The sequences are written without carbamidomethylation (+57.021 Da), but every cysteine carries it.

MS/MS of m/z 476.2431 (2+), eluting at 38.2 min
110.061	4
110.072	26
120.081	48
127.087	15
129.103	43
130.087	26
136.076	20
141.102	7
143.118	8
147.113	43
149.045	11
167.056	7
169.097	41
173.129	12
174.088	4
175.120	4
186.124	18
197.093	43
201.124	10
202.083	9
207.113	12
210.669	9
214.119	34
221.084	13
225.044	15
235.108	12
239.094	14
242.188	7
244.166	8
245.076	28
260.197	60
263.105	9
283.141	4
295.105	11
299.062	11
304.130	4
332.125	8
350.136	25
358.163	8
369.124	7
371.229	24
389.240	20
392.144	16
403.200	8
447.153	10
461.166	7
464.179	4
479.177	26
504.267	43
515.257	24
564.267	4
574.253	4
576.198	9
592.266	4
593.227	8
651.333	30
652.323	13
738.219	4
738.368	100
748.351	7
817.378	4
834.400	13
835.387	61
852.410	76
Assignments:
| m/z | ion |
|---|---|
| 738.368 | y6 |
| 852.410 | y7 |
| 835.387 | y7-NH3 |
| 260.197 | y2 |
| 120.081 | imm F |
| 129.103 | y1-H2O |
| 147.113 | y1 |
| 197.093 | b2-NH3 |
| 504.267 | y4 |
| 214.119 | b2 |
| 651.333 | y5 |
| 245.076 | internal DE |
| 479.177 | internal SFDE |
| 130.087 | y1-NH3 |
| 350.136 | internal SFD |
| 371.229 | y3-H2O |
| 389.240 | y3 |
| 186.124 | a2 |
| 392.144 | internal FDE |
| 834.400 | y7-H2O |
| 235.108 | internal SF |
| 207.113 | internal SF-CO |
| 263.105 | internal FD |
| 202.083 | internal NS |
| 358.163 | internal DEL |
| 332.125 | internal SFD-H2O |
| 242.188 | y2-H2O |
| 283.141 | b3-H2O |
| 174.088 | internal NS-CO |
| 464.179 | internal NSFD |
Assignment: VNSFDELK
Chance of being right: 99%
Competing matches: -
PTMs: none; Formula: C42H66N10O15; Precursor mass error: +0.8 ppm; Source protein: Iron-only hydrogenase,electron-transferring subunit HymB-like (CD630_34060, Q180Q4); Residues the ladder does not order: none

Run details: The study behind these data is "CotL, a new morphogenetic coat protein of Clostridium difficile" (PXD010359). Sample species: Clostridioides difficile 630. Sample conditions: strain: 630; material: spores; extract: total spore proteins, urea 8 M. Digestion: trypsin. The instrument in this experiment was Q Exactive HF; ions were fragmented by HCD.